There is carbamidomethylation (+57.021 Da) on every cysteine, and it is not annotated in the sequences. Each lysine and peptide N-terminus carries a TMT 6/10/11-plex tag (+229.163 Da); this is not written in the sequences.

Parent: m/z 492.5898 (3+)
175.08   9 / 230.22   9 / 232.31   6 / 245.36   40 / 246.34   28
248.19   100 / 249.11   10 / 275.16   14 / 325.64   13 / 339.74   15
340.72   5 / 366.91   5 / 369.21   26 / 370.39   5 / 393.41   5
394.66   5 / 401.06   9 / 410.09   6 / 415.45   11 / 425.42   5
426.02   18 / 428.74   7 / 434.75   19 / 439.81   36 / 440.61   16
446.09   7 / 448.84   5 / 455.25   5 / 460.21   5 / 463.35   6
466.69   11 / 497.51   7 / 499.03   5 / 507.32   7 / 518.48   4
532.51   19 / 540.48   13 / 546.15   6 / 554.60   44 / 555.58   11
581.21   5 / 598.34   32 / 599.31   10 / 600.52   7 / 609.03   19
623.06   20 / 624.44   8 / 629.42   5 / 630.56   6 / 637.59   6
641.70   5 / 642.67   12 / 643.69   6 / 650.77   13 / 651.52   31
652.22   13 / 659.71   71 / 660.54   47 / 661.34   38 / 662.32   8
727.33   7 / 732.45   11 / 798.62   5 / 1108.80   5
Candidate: YREAETQHGR 99%
Modified residues: only the fixed ones
Error: -0.3 ppm
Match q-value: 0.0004
Protein match: Plastid light harvesting protein (PECAL_1P24180, A0A8J2S753)
Protein positions: 87-96
Organism: Pelagomonas calceolata
Order not shown by the fragments: T6-Q7
Fragment ions:
175.08,y1 +R
232.31,y2 +G
369.21,y3 +H
598.34,y5 +TQ
727.33,y6 +E
393.41,b1 +Y
275.16,b2^2 +R
339.74,b3^2 +E
439.81,b5^2 +AE
554.60,b7^2 +TQ
623.06,b8^2 +H
651.52,b9^2 +G
434.75,b9^3
455.25,y8-H2O^2
732.45,b4-NH3
370.39,y3 M+1
599.31,y5 M+1

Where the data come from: Sample species: Pelagomonas calceolata. Cell pellets lysed, proteins reduced, alkylated, trypsin digested, C18 desalted, TMT10plex labelled with pooled reference channels, five sets fractionated by high-pH C18 and analysed on an LTQ Orbitrap Velos. Recorded for this sample: strain: CCMP1756; material: cells; medium: Aquil synthetic seawater; mixed conditions: iron replete, deplete and resupply at high and low light, day and night, plus pooled reference; fraction: 9. Digestion protease: trypsin. MS2 spectra: CID, acquired on LTQ Orbitrap Velos. Expect fragment mass errors of up to 0.5 m/z.